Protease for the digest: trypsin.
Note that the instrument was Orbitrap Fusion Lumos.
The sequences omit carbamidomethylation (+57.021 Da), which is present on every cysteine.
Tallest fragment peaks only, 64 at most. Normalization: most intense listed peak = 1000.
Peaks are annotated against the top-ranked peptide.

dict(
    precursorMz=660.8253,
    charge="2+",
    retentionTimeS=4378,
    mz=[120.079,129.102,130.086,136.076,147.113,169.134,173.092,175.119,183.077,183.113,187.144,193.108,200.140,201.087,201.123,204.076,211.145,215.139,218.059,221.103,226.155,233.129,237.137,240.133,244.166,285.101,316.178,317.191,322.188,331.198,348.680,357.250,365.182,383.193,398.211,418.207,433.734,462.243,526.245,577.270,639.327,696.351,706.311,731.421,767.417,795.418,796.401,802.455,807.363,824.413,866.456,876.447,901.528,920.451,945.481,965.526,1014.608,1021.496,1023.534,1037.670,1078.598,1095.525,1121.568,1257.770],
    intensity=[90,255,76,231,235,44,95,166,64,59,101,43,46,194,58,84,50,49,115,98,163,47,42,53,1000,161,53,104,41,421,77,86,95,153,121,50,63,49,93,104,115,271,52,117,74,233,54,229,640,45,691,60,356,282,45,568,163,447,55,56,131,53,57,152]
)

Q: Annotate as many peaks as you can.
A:
175.119: y1 +R
577.270: y4 +WTD
706.311: y5 +E
807.363: y6 +T
920.451: y7 +I
1021.496: y8 +T
201.087: b2 +EA
183.077: b2-18
383.193: b4-18
173.092: a2

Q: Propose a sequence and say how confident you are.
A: EAVTITEWTDR 0.99
Another precursor seems to contribute: HM(+15.99)LQLGVAVIPK, 2+, precursor 661.39. Ions: y1 147.113, y2 244.166, b2 285.101, y3 357.250, b4 526.245, b5 639.327, b6 696.351, b7 795.418, b8 866.456, b9 965.526, y10 1037.670